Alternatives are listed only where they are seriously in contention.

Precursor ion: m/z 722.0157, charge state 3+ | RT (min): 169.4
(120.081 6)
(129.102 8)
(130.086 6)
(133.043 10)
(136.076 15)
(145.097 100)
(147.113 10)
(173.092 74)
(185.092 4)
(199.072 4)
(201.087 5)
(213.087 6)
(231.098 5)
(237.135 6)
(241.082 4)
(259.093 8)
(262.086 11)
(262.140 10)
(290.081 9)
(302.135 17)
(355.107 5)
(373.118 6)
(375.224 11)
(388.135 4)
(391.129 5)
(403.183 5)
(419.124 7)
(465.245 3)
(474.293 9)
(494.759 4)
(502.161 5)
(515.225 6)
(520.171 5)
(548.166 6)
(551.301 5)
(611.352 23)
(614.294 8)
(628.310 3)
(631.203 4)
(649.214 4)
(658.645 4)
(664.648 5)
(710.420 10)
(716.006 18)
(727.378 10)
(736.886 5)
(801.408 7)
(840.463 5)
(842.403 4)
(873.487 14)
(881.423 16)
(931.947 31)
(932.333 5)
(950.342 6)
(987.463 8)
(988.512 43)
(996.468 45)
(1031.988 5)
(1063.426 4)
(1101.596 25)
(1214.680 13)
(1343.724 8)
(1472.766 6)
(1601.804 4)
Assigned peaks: y1-H2O (129.102), y1-NH3 (130.086), immonium C(cam) (133.043), immonium Y (136.076), a2 (145.097), y1 (147.113), b2 (173.092), internal AE (201.087), internal ET-H2O (213.087), internal ET (231.098), internal VH (237.135), internal EE-H2O (241.082), internal EE (259.093), internal TC(cam) (262.086), y2 (262.140), internal C(cam)E (290.081), b3 (302.135), internal ETC(cam)-H2O (373.118), y3 (375.224), internal EEE (388.135), internal ETC(cam) (391.129), b4 (403.183), internal C(cam)EE (419.124), internal HVLD (465.245), y4 (474.293), y8²⁺ (494.759), internal DYVH (515.225), internal ETC(cam)E (520.171), internal C(cam)EEE (548.166), y9²⁺ (551.301), y5 (611.352), y16³⁺ (664.648), y6 (710.420), precursor-H2O³⁺ (716.006), y12²⁺ (736.886), y13²⁺ (801.408), y7 (873.487), y14²⁺ (881.423), y15²⁺ (931.947), b8-H2O (932.333), b8 (950.342), y16-H2O²⁺ (987.463), y8 (988.512), y16²⁺ (996.468), y17²⁺ (1031.988), b9 (1063.426), y9 (1101.596), y10 (1214.680), y11 (1343.724), y12 (1472.766), y13 (1601.804)
Best match: TAETC(cam)EEELIDYVHVLDK 99%
Modifications: carbamidomethylation on C5
Mass error: +9.7 ppm
Backbone bonds with an ion: 17 of 17
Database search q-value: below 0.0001
Order not shown by the fragments: none

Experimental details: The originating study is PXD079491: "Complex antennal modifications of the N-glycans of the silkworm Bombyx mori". The sample material stems from Bombyx mori. Silkworm proteins, HILIC-enriched and trypsin-digested in solution (or gel bands in-gel digested), run on an Ultimate 3000 nano-HPLC with PepMap precolumn and a Q Exactive HF by LC-MS/MS. Sample details: extract: HILIC glycopeptide enrichment, trypsin in-solution digest. Enzyme used for proteolysis: trypsin. Note that the data were acquired on Q Exactive HF with HCD fragmentation.